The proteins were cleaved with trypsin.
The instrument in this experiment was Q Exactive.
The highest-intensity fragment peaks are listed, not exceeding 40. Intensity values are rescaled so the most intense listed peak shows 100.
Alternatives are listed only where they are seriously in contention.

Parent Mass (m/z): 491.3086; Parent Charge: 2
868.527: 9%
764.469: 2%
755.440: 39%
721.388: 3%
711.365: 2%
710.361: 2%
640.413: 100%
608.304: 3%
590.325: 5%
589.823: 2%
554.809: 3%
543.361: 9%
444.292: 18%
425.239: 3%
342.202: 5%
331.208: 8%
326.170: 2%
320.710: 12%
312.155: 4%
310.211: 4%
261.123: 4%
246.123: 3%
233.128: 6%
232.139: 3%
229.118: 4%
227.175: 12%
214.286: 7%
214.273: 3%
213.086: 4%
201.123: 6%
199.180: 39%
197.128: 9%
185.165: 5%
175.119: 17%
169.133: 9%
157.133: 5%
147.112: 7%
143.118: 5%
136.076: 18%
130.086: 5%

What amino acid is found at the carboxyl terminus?
R = arginine.

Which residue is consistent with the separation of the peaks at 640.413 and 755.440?
A gap of 115.027 fits aspartate (D), residue mass 115.027.

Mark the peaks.
mz,ion
175.119,y(1) +R
232.139,y(2) +G
331.208,y(3) +V
444.292,y(4) +I
543.361,y(5) +V
640.413,y(6) +P
320.710,y(6) 2+
755.440,y(7) +D
868.527,y(8) +L
227.175,b(2) +IL
342.202,b(3) +D
199.180,a(2)
169.133,int(PV-CO)
197.128,int(PV)
201.123,int(LD-CO)
213.086,int(DP)
229.118,int(LD)
310.211,int(PVI)
312.155,int(DPV)
326.170,int(LDP)
425.239,int(LDPV)

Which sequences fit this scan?
  ILDPVIVGR [99%]

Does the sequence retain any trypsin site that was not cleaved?
There are none.

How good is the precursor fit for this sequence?
The calculated value is m/z 491.3082, and the resulting error is +0.8 ppm.

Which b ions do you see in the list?
b2 and b3.

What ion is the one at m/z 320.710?
It is y(6) 2+ at m/z 320.710: the last 6 residues (PVIVGR), charge 2+.